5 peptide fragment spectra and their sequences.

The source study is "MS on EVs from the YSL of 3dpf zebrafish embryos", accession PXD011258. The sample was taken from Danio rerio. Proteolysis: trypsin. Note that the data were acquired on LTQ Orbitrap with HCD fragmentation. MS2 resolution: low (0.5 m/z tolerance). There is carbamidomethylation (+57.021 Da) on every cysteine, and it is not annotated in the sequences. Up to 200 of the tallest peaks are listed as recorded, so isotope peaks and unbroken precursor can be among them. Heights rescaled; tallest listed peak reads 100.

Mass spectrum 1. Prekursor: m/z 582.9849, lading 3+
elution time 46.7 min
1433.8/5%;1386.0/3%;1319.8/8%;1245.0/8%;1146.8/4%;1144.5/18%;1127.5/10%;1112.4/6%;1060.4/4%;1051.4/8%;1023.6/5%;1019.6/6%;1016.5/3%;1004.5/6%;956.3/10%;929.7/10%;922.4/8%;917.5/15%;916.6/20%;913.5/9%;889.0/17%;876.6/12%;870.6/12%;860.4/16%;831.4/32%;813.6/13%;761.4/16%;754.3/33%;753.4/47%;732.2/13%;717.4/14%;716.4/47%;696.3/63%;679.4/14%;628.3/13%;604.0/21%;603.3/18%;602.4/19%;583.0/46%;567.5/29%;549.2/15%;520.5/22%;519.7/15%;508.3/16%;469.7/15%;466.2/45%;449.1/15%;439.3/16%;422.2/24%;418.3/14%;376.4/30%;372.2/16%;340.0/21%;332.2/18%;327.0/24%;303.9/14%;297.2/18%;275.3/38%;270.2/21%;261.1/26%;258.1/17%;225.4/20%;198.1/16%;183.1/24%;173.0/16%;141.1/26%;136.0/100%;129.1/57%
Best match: RIPVTEGYVEVKDGGK (confidence 99%)
Identified fragments:
129.1  a1 or y1-H2O
136.0  imm. Y
261.1  y3
270.2  b2
332.2  y9+++
466.2  b4
508.3  b9++
603.3  y6
679.4  b6-NH3
696.3  b6
732.2  y7
753.4  b7
831.4  y8
1051.4  y10
1144.5  b10

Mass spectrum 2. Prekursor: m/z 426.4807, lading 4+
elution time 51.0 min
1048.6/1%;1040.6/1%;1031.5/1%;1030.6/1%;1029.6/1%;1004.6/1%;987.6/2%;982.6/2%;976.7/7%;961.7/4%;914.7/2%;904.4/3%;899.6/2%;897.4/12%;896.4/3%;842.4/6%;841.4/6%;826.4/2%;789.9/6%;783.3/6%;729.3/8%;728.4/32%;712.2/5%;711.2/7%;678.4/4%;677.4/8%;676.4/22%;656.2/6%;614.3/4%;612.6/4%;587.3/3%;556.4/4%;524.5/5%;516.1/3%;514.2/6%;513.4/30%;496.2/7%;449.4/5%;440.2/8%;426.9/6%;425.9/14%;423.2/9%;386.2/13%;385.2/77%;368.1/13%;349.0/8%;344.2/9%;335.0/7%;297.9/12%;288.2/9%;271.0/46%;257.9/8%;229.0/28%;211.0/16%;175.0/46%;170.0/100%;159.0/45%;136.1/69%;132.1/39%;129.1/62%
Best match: WNRTPSGDLYKPLR (confidence 99%)
Identified fragments:
136.1  imm. Y
159.0  imm. W
175.0  y1
229.0  b3++
288.2  y2
368.1  y3-NH3
385.2  y3
386.2  y3 M+1
496.2  y4-NH3
513.4  y4
676.4  y5
677.4  y5 M+1
896.4  b8-H2O
897.4  b8-NH3
904.4  y7
1048.6  y9

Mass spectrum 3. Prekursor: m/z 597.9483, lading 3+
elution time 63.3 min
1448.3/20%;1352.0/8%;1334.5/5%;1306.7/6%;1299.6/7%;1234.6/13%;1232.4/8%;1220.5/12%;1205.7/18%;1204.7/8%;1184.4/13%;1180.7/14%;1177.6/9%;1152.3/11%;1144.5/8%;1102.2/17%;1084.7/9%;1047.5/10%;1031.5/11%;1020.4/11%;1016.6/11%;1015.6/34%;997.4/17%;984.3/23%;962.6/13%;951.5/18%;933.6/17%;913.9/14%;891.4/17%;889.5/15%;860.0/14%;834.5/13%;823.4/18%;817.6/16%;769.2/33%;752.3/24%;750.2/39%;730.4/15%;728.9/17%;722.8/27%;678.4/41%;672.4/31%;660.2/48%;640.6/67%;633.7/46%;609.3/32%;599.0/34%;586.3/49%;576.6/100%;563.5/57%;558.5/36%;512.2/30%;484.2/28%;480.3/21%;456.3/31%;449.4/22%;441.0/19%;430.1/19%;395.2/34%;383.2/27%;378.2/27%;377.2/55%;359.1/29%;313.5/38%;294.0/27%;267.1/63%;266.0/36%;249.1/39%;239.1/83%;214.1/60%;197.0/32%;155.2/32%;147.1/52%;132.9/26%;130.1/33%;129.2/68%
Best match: HEQLTCVFHQAFM[Oxidation]K (confidence 99%)
Identified fragments:
129.2  y1-H2O
147.1  y1
239.1  a2
249.1  b2-H2O
267.1  b2
294.0  y2
377.2  b3-H2O
395.2  b3
441.0  y3
480.3  a4
512.2  y4
576.6  b9++
609.3  b5
640.6  y5 or b10++
750.2  b12++
752.3  b6-NH3
769.2  b6
823.4  b13++
997.4  b8-H2O
1015.6  b8
1016.6  b8 M+1
1334.5  b11-NH3

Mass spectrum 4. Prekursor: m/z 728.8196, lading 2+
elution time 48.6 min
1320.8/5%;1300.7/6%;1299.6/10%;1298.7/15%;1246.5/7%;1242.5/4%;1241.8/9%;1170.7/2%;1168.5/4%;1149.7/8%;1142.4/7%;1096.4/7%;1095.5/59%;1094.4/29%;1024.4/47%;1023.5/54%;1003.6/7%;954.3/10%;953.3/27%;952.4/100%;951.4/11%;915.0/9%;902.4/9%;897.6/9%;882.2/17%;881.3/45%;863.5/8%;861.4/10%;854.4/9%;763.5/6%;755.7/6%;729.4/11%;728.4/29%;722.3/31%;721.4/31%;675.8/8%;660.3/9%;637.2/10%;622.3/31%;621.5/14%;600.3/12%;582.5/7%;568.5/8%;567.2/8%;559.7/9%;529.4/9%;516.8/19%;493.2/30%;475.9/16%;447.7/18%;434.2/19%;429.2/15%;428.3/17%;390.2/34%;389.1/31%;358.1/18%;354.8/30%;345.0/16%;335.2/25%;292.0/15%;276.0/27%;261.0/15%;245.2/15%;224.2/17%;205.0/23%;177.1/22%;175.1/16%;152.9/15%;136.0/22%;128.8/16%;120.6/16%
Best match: ASGFAAACVESCAR (confidence 99%)
Identified fragments:
175.1  y1
335.2  a4
345.0  b4-H2O
389.1  y3-NH3
434.2  b5
493.2  y4
621.5  y11++
622.3  y5
721.4  y6
881.3  y7
882.2  y7 M+1
952.4  y8
953.3  y8 M+1
1023.5  y9
1094.4  y10

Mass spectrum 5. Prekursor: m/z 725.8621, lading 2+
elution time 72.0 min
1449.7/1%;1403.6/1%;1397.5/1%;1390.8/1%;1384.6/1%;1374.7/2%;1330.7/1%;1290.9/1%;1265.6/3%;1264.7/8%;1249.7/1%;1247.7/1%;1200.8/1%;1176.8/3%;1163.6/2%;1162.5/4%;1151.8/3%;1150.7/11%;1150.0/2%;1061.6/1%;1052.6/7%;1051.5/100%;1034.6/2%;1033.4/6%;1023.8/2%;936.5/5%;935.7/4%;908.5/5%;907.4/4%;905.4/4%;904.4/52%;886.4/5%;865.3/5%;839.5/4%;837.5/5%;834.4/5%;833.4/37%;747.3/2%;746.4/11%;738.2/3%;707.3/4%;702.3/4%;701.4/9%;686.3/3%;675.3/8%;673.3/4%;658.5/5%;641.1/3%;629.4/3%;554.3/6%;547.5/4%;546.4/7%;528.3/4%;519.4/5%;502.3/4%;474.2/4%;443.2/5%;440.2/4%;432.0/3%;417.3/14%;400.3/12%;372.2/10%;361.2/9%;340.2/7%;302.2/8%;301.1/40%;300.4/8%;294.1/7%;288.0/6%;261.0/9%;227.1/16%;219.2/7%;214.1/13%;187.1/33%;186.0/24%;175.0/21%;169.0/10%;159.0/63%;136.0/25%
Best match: SVNVFASAEELER (confidence 99%)
Identified fragments:
159.0  a2
169.0  b2-H2O
175.0  y1
187.1  b2
301.1  b3
372.2  a4
400.3  b4
417.3  y3
519.4  a5
528.3  y4-H2O
546.4  y4
675.3  y5
746.4  y6
747.3  y6 M+1
833.4  y7
834.4  y7 M+1
886.4  y8-H2O
904.4  y8
905.4  b9
1051.5  y9
1052.6  y9 M+1
1150.7  y10
1151.8  y10 M+1
1264.7  y11
1265.6  y11 M+1